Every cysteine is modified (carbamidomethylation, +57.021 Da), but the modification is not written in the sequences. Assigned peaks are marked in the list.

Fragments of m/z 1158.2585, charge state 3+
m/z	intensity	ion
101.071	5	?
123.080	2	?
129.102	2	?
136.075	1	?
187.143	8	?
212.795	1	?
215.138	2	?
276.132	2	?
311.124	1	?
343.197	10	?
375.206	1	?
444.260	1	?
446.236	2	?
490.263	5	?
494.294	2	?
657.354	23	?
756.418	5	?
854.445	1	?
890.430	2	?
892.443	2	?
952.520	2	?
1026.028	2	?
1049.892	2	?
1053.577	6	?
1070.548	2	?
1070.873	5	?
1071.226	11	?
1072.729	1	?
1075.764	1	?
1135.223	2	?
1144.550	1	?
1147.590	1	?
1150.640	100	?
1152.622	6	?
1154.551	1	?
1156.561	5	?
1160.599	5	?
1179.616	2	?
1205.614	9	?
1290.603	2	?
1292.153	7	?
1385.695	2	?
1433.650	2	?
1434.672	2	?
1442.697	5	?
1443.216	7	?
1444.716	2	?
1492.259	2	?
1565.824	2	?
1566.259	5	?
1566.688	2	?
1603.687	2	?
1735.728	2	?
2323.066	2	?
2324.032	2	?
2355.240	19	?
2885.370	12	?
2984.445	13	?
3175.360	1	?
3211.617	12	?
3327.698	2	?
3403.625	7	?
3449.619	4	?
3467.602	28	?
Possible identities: none found

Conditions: The study covers Homo sapiens and Mus musculus. Conditions of this sample: method: HCD, Orbitrap MS/MS peak list (MaxQuant). The proteins were cleaved with trypsin. Processing: isotope clusters collapsed and converted to charge 1; other peaks left as measured.